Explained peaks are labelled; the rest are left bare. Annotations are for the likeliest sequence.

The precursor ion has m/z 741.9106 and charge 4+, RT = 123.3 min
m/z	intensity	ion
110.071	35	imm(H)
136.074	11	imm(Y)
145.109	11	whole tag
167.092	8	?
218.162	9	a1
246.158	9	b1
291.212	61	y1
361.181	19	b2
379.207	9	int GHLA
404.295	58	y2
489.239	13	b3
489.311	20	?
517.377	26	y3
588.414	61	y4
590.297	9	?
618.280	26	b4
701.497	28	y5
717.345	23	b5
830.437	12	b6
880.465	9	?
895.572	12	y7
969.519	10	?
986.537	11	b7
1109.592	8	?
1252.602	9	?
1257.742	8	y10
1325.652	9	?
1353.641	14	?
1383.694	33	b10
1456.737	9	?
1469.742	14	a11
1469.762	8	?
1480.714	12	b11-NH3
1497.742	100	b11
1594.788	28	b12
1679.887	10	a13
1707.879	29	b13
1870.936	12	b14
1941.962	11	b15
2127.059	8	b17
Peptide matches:
#1 [iTRAQ4plex]-TDQEVIRPWNNPIYAQGHLAILK[iTRAQ4plex] 99%
PTMs: an iTRAQ 4-plex tag on the N-terminus and an iTRAQ 4-plex tag on K23; Share of listed intensity explained: 86%; Cleavages seen: 20 of 22; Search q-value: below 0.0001

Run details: Sampled organism(s): Acidithiobacillus ferrooxidans ATCC 53993. Sample conditions: strain: ATCC 53993; material: cells; itraq mix: control (114), adapted to 100 mM CdSO4 (115), 60 min shock in 75 mM CdSO4 (116). Digestion: trypsin. Spectrometer: TripleTOF 5600.